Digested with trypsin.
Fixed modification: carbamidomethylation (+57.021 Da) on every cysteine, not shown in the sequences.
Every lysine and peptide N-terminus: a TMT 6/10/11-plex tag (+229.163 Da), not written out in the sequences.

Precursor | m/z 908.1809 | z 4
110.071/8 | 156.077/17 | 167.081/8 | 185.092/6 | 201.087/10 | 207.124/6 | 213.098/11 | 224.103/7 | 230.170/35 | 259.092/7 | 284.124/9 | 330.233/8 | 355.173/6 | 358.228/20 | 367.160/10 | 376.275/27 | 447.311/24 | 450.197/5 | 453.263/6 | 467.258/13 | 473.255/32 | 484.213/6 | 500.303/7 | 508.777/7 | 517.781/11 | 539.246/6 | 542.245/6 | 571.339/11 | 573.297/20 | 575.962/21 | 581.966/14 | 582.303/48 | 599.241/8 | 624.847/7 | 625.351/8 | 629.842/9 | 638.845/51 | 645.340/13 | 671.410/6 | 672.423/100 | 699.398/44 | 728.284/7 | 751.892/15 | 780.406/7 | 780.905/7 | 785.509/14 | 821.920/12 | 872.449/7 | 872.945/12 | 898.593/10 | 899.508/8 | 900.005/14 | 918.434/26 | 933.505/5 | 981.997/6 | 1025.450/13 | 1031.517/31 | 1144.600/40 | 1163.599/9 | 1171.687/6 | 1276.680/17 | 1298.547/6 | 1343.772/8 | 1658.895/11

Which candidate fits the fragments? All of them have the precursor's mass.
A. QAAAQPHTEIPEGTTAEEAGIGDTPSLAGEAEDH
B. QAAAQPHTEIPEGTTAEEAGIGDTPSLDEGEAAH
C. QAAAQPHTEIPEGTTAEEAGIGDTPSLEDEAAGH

Which one? C, QAAAQPHTEIPEGTTAEEAGIGDTPSLEDEAAGH.

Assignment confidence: confident
What each peak is: 638.845 b10^2; 582.303 b9^2; 699.398 b5; 230.170 whole tag; 358.228 b1; 573.297 b9-18^2; 156.077 y1; 1276.680 b10; 751.892 b12^2; 467.258 b7^2; 1025.450 y10; 821.920 b14-18^2; 872.945 b15-17^2; 571.339 b4; 213.098 y2; 517.781 b8^2; 201.087 AE internal; 284.124 PEG internal; 629.842 b10-18^2; 1163.599 b9; 167.081 PS-18 internal; 110.071 imm H; 330.233 a1; 599.241 y6; 780.905 b13^2 13C; 728.284 y7; 259.092 EE internal; 780.406 b13^2; 500.303 b3; 508.777 b8-18^2; 872.449 b15-18^2; 1298.547 y13; 355.173 y4; 484.213 y5; 185.092 PS internal; 542.245 PSLED internal; 933.505 b7